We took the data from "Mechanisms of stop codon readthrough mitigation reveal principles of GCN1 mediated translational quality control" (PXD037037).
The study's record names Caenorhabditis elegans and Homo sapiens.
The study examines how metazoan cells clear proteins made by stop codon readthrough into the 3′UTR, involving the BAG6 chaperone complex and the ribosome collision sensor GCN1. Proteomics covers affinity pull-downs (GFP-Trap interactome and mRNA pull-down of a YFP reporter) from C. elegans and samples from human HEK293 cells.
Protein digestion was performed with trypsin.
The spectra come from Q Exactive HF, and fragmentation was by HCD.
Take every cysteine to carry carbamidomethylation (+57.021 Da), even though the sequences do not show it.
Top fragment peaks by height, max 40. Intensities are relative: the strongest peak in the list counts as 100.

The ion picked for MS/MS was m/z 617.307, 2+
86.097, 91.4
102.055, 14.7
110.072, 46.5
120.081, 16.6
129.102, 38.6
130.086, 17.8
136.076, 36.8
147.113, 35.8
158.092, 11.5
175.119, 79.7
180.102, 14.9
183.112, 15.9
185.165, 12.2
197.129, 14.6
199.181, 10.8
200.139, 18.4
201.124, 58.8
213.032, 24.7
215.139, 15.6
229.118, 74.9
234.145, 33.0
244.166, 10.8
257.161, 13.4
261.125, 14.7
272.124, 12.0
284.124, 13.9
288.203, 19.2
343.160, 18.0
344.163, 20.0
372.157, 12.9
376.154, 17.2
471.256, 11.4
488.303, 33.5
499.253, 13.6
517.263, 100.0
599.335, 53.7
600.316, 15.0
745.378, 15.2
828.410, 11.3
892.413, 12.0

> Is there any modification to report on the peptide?
Yes. Mods: oxidation on M4.

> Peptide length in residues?
The peptide has 11 residues.

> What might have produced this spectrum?
VEIM[Oxidation]EVPADSK - 99%

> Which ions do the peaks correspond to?
y1 = 147.113; y2 = 234.145; y5 = 517.263; y7 = 745.378; y8 = 892.413; b2 = 229.118; y1-H2O = 129.102; y1-NH3 = 130.086; y5-H2O = 499.253; y8-CH4SO = 828.410; a2 = 201.124; internal VP = 197.129; internal IM[Oxidation] = 261.125; internal PAD = 284.124; internal M[Oxidation]EV = 376.154; imm. L/I = 86.097; imm. E = 102.055

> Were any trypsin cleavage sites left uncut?
Zero.

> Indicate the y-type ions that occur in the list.
y1, y2, y5, y7 and y8.

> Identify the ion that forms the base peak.
The signal at m/z 517.263 corresponds to y5, namely the last 5 residues (PADSK), charge 1+.

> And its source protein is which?
Methionine--tRNA ligase, cytoplasmic (mars-1, Q20970, Caenorhabditis elegans), residues 841 to 851.